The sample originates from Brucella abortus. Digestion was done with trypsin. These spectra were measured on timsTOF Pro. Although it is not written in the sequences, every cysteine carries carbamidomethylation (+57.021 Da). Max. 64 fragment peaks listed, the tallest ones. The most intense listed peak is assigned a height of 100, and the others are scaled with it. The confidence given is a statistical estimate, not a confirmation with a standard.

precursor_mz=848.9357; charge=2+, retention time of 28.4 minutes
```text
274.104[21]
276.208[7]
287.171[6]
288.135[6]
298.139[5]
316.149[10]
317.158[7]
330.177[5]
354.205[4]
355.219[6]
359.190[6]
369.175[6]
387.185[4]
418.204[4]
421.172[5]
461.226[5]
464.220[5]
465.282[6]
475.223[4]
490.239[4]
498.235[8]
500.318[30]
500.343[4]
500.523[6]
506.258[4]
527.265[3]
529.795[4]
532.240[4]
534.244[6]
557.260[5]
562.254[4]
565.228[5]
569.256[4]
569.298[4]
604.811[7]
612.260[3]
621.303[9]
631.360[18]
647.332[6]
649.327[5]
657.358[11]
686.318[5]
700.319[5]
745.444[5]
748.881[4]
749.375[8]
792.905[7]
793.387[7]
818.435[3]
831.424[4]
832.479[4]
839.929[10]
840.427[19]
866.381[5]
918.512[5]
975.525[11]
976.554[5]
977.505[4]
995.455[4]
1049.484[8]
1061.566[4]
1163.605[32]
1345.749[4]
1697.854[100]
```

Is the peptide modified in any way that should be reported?
No, nothing to report.

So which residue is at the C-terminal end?
Lysine, i.e. K.

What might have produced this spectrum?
{"LSDAFSTGSSIMPQKK": "confident"}

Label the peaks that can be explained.
500.32 (y4); 631.36 (y5); 918.51 (y8); 975.53 (y9); 1163.61 (y11); 748.88 (y14^2); 316.15 (b3); 387.19 (b4); 866.38 (b9); 647.33 (y12-NH3^2); 298.14 (b3-H2O); 369.18 (b4-H2O); 359.19 (a4); 839.93 (parent-H2O^2); 840.43 (parent-NH3^2); 274.10 (int. SDA); 421.17 (int. SDAF)

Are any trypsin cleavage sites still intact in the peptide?
Yes: after K15 (1 in all).

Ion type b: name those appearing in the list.
b3, b4 and b9.